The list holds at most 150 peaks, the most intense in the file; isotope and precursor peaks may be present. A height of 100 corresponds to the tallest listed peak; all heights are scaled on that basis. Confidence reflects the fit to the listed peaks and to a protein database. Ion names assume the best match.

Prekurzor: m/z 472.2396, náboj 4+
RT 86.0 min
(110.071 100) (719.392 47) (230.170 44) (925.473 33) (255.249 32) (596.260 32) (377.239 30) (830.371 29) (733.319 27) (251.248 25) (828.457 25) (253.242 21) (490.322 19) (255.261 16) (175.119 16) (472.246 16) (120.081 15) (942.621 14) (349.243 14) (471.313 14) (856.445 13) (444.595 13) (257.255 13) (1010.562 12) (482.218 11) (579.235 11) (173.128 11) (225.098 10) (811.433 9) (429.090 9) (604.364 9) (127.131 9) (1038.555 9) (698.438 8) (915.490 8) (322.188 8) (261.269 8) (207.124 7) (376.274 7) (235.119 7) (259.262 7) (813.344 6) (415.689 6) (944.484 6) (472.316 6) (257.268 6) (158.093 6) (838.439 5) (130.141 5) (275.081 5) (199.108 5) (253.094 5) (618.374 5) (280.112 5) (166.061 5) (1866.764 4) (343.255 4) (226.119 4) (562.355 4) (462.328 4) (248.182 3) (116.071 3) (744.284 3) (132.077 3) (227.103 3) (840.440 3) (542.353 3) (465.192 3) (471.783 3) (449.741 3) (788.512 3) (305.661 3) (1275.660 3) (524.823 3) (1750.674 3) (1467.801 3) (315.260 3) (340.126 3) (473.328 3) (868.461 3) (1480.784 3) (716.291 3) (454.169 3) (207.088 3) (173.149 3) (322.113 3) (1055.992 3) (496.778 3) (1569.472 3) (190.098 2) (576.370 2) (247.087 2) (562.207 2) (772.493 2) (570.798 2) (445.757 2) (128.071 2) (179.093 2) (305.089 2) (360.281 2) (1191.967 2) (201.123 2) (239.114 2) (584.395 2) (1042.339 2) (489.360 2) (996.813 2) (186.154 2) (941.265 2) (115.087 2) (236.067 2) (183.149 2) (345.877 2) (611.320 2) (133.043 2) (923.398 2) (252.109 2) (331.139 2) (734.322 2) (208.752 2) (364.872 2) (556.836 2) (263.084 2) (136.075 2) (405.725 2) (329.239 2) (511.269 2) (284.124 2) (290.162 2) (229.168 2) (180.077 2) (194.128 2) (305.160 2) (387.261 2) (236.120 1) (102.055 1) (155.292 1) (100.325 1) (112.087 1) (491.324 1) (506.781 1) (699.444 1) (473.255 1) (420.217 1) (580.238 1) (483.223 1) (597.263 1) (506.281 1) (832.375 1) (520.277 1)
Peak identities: 175.119 (y1) | 322.188 (y2) | 482.218 (y3) | 596.260 (y4) | 733.319 (y5) | 830.371 (y6) | 415.689 (y6(2+)) | 377.239 (b1) | 490.322 (b2) | 604.364 (b3) | 719.392 (b4) | 856.445 (b5) | 158.093 (y1-17) | 305.160 (y2-17) | 465.192 (y3-17) | 579.235 (y4-17) | 716.291 (y5-17) | 813.344 (y6-17) | 838.439 (b5-18) | 420.217 (b5-17(2+)) | 925.473 (b6-18) | 1038.555 (b7-18) | 520.277 (b7-17(2+)) | 349.243 (a1) | 462.328 (a2) | 576.370 (a3) | 828.457 (a5) | 173.128 (internal-SL-28) | 201.123 (internal-SL) | 207.088 (internal-HS-18) | 207.124 (internal-PH-28) | 225.098 (internal-HS) | 235.119 (internal-PH) | 247.087 (internal-NC(cam)-28) | 252.109 (internal-HN) | 253.094 (internal-DH) | 275.081 (internal-NC(cam)) | 322.113 (internal-DHS-18) | 340.126 (internal-DHS) | 454.169 (internal-NDHS) | 110.071 (H immonium) | 112.087 (R-17 immonium) | 120.081 (F immonium) | 133.043 (C(cam) immonium) | 230.170 (tag ion) | 127.131 (reporter ion) | 130.141 (reporter ion) | 236.120 (internal-PH 13C) | 483.223 (y3 13C) | 491.324 (b2 13C) | 580.238 (y4-17 13C) | 597.263 (y4 13C) | 734.322 (y5 13C)
Best match: (tmt)-FLNDHSLPHNC(cam)FR (99%)
Modified residues: a TMT 6/10/11-plex tag on the N-terminus and carbamidomethylation on C11 | Chemical formula: C81[13C]4H125N24[15N]O22S | Monoisotopic mass: 1884.9256 Da | Mass error: +1.9 ppm | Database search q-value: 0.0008 | Observed mass: 1884.929 Da | Residues whose order the peaks leave open: S6-L7

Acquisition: Sample origin: Cyprinodon variegatus. Sample conditions: run type: fraction series; material: liver; sex: male; TMT mix: 5 ethinyl estradiol 100 ng/L pools and 5 solvent control (DMSO) pools; time: 7 days exposure. For digestion, trypsin was used. Instrument = LTQ Orbitrap Elite.